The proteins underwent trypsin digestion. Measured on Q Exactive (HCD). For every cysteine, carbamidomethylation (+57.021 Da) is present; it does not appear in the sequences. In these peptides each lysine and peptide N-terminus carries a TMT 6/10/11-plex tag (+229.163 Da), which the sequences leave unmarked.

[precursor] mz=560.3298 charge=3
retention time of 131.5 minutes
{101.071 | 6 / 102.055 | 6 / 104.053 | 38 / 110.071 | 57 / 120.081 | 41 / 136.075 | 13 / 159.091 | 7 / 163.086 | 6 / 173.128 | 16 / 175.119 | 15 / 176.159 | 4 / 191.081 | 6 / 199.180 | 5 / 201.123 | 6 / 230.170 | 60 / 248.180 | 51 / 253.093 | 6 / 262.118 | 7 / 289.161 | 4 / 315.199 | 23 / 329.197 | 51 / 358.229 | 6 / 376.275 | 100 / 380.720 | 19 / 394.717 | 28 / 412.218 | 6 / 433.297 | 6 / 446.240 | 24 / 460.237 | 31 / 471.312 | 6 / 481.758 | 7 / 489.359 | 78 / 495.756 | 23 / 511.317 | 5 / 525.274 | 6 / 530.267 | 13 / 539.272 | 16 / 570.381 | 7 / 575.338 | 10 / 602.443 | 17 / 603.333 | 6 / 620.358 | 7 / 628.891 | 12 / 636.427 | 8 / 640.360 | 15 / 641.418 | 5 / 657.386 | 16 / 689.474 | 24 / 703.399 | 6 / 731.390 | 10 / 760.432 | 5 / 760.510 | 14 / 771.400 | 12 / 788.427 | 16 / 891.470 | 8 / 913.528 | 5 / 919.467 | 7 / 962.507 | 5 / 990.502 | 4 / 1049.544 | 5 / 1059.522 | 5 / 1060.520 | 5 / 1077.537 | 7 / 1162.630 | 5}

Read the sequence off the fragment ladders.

The neutral mass of the precursor (m/z 560.3298, 3+) is 1677.968 Da.

Stepping through the y ions from the C-terminus, beginning from water plus a proton (19.018):
y1 376.275: +357.257 = K(+229.16)
y2 489.359: +113.084 = L/I
y3 602.443: +113.084 = L/I
y4 689.474: +87.031 = S
y5 760.510: +71.036 = A
MH+ - last y ion: 918.46 = a gap, left open

b series | from N-terminus | start H+ (1.007):
b ion 657.386: +656.379 = a gap, left open
b ion 788.427: +131.041 = M
b ion 919.467: +131.040 = M
b ion 990.502: +71.035 = A
b ion 1077.537: +87.035 = S
MH+ less water exceeds the last b ion by 583.43, corresponding to a gap, left open

Result: {656.379}MMASLLK, incomplete where a mass is shown. Mass does not tell L from I, so L stands for either.

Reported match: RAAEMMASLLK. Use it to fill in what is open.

[+229.1629]-RAAE accounts for the 656.379 gap (calc. 656.381).
The peptide's calculated mass is 1677.968 Da.

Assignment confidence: very high, 99%
Fragment matches: immonium E = 102.055, immonium M = 104.053, int(SL-CO) = 173.128, int(SL) = 201.123, tag ion = 230.170, b_4++ = 329.197, y_1 = 376.275, b_5++ = 394.717, b_6++ = 460.237, y_2 = 489.359, b_7++ = 495.756, b_3-NH3 = 511.317, b_8-H2O++ = 530.267, b_8++ = 539.272, y_3 = 602.443, b_4-NH3 = 640.360, b_4 = 657.386, y_4 = 689.474, a_5 = 760.432, y_5 = 760.510, b_5-NH3 = 771.400, b_5 = 788.427, a_6 = 891.470, b_6 = 919.467, a_7 = 962.507, b_7 = 990.502, a_8 = 1049.544, b_8-H2O = 1059.522, b_8-H2O isotope = 1060.520, b_8 = 1077.537